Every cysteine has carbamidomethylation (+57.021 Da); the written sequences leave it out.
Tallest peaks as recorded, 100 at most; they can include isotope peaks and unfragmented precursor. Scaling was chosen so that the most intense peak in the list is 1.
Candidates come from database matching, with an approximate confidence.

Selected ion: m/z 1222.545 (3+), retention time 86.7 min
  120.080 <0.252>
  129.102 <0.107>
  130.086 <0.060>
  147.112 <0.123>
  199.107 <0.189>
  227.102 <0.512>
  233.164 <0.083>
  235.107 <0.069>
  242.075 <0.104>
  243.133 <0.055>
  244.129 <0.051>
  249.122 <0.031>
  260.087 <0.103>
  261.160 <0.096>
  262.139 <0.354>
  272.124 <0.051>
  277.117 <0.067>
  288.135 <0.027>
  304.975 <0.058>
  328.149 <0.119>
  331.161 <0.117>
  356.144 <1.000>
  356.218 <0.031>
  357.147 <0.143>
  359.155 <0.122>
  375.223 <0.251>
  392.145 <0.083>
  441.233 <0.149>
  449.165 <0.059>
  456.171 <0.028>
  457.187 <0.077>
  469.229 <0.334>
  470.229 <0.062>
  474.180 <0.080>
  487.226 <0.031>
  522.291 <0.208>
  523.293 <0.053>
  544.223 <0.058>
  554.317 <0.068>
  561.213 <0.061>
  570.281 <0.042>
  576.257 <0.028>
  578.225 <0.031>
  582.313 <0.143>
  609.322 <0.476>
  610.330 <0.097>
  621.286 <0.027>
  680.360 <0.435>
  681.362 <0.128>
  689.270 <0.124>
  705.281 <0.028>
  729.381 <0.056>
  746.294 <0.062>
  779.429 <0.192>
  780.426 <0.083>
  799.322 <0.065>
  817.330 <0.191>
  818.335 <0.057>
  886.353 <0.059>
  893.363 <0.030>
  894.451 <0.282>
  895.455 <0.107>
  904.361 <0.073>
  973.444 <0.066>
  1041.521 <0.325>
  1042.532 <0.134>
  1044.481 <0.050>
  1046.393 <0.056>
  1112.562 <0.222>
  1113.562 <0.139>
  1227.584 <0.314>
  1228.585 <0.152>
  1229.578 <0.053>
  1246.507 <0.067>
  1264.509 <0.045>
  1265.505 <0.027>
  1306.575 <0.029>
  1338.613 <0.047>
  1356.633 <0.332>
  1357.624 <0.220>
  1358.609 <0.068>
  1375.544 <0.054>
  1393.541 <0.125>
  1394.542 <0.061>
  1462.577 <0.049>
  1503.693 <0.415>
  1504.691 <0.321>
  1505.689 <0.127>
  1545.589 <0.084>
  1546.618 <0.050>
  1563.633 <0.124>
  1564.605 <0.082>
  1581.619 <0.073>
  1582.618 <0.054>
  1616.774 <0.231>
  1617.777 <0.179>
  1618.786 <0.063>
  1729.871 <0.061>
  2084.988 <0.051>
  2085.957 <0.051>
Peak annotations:
y1: 147.11
y2: 262.14
y3: 375.22
y4: 522.29
y5: 609.32
y6: 680.36
y7: 779.43
y8: 894.45
y9: 1041.52
y10: 1112.56
y11: 1227.58
y12: 1356.63
y13: 1503.69
y14: 1616.77
y15: 1729.87
y18: 2084.99
b3: 260.09
b4: 359.16
b5: 474.18
b6: 561.21
b7: 689.27
b8: 746.29
b9: 817.33
b10: 904.36
b13: 1264.51
b14: 1393.54
b16: 1581.62
y1-H2O: 129.10
y1-NH3: 130.09
y2-H2O: 244.13
y12-H2O: 1338.61
b3-H2O: 242.08
b5-H2O: 456.17
b9-H2O: 799.32
b10-H2O: 886.35
b11-H2O: 1046.39
b13-H2O: 1246.51
b14-H2O: 1375.54
b15-H2O: 1462.58
b16-H2O: 1563.63
b16-NH3: 1564.61
a4: 331.16
internal-TP: 199.11
internal-PE: 227.10
internal-LF-CO: 233.16
internal-SF: 235.11
internal-LE: 243.13
internal-FE-CO: 249.12
internal-LF: 261.16
internal-GVD: 272.12
internal-FE: 277.12
internal-TPE: 328.15
internal-PEE: 356.14
internal-EIL: 356.22
internal-FED: 392.15
internal-DAFD: 449.17
internal-PEEI: 469.23
internal-PEEIL: 582.31
internal-PEEILF: 729.38
Imm-F: 120.08
internal-PEE M+1: 357.15
internal-PEEI M+1: 470.23
y4 M+1: 523.29
y5 M+1: 610.33
y6 M+1: 681.36
y7 M+1: 780.43
b9 M+1: 818.34
y8 M+1: 895.46
y9 M+1: 1042.53
y10 M+1: 1113.56
y11 M+1: 1228.59
y11 M+2: 1229.58
b13 M+1: 1265.51
b14 M+1: 1394.54
y13 M+1: 1504.69
y13 M+2: 1505.69
b16 M+1: 1582.62
y14 M+1: 1617.78
y14 M+2: 1618.79
Ranking:
  DSGVDSQGASCSLESTPEEILFEDAFDVASFLDK (confidence 0.99)
Mods: only the fixed ones
Chemical formula: C157H237N37O62S
Monoisotopic mass: 3664.6250 Da
Matched intensity: 90%
Backbone bonds with an ion: 26 of 33
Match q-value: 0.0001
Protein: Stimulated by retinoic acid gene 8 protein (Stra8, P70278)
Position in protein: 291-324
Organism: Mus musculus
Measured neutral mass: 3664.613 Da
Order taken from the database: D1-G3, C11-L13, S15-T16, P17-E19

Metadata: The sample derives from Mus musculus. Experimental condition: material: male germ cells; fraction: fraction 2. The digest was prepared with trypsin. For these measurements the instrument was Q Exactive HF and fragmentation was done by HCD.